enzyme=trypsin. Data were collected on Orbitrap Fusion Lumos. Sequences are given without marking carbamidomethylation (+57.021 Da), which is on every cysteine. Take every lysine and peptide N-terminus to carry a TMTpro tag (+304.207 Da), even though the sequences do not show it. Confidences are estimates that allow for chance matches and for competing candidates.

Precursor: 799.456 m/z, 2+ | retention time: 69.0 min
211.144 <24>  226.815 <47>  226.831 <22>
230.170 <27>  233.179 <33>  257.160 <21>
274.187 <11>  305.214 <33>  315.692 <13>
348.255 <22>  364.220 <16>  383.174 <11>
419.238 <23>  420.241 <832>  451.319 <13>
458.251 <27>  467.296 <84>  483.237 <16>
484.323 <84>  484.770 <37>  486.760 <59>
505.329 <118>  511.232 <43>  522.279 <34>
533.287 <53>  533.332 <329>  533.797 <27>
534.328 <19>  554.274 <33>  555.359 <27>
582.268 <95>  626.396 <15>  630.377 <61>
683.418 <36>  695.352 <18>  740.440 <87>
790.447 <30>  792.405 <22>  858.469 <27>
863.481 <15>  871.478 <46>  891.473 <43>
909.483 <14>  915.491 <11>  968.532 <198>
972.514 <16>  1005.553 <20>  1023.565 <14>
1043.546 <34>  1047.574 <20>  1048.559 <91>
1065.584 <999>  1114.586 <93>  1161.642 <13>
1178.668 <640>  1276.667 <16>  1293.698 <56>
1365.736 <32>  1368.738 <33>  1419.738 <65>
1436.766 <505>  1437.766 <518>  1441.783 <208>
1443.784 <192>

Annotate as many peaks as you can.
274.19,y2 +VR
484.32,y4 +PL
555.36,y5 +A
626.40,y6 +A
683.42,y7 +G
740.44,y8 +G
871.48,y9 +M
968.53,y10 +P
484.77,y10^2+
1065.58,y11 +P
1178.67,y12 +I
420.24,b1 +D
630.38,b3 +IP
858.47,b5 +PM
915.49,b6 +G
972.51,b7 +G
1043.55,b8 +A
1114.59,b9 +A
257.16,y2-NH3
467.30,y4-NH3
1048.56,y11-NH3
1161.64,y12-NH3
505.33,a2
790.45,precursor-H2O^2+
211.14,int IP
383.17,int PPMG
511.23,int PPMGGA
305.21,whole tag

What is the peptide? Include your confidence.
* DIPPMGGAAPLVR (99%)

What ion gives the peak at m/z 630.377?
m/z 630.377 is labelled b3, which refers to the first 3 residues (DIP), charge 1+.

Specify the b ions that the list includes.
b1, b3, b5, b6, b7, b8 and b9.

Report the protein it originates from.
Prepilin-type N-terminal cleavage/methylation domain-containing protein (Bd2724, Q6MJP6), residues 246 to 258.